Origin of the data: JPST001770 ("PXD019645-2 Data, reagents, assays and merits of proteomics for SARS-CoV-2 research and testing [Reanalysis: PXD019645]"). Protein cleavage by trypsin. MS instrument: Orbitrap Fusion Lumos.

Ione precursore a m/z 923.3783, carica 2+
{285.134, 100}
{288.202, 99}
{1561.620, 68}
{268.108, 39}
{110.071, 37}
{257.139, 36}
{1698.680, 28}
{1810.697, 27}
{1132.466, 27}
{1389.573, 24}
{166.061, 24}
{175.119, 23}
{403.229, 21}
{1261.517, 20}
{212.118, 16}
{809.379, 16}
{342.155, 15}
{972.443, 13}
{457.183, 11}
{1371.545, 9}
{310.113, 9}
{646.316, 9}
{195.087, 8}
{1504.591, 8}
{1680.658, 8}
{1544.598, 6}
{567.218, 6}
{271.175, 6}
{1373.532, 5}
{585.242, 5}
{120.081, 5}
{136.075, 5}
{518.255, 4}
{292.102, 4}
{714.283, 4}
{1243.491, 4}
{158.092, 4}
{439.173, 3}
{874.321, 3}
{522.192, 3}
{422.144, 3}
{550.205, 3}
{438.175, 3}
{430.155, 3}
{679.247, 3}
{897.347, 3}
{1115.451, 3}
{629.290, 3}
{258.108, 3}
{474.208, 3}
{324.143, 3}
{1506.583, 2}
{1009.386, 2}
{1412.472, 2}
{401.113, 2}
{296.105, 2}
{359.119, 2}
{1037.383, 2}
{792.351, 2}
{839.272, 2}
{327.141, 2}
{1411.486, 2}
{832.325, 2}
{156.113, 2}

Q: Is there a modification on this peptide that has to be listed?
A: Yes. Reportable: carbamidomethylation on C7.

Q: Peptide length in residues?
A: Residues: 14.

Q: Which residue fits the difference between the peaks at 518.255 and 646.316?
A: The step is 128.061; glutamine (Q) has residue mass 128.059 and matches it.

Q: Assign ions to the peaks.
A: 110.07 imm. H, 120.08 imm. F, 136.08 imm. Y, 158.09 y1-NH3, 175.12 y1, 195.09 HG internal, 257.14 a2, 258.11 QE internal, 271.18 y2-NH3, 285.13 b2, 288.20 y2, 310.11 HGD internal, 324.14 b3-H2O, 342.16 b3, 359.12 QDD internal, 403.23 y3, 430.16 GDQE internal, 438.18 HGDQ internal, 439.17 b4-H2O, 457.18 b4, 518.26 y4, 585.24 b5, 629.29 y5-NH3, 646.32 y5, 714.28 b6, 792.35 y6-NH3, 809.38 y6, 874.32 b7, 972.44 y7, 1009.39 a8, 1037.38 b8, 1115.45 y8-NH3, 1132.47 y8, 1243.49 y9-H2O, 1261.52 y9, 1389.57 y10, 1504.59 y11, 1544.60 y12-NH3, 1561.62 y12, 1680.66 y13-H2O, 1698.68 y13

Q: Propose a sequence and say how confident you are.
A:
  FHGDQEC(cam)YYQDDLR - secure, 99%

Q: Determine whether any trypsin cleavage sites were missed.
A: Zero.

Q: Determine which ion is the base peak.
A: mz=285.134; ion=b2; description=the first 2 residues (FH), charge 1+

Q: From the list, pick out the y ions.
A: y1, y2, y3, y4, y5, y6, y7, y8, y9, y10, y11, y12 and y13.

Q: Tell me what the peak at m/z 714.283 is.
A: It is b6 at m/z 714.283: the first 6 residues (FHGDQE), charge 1+.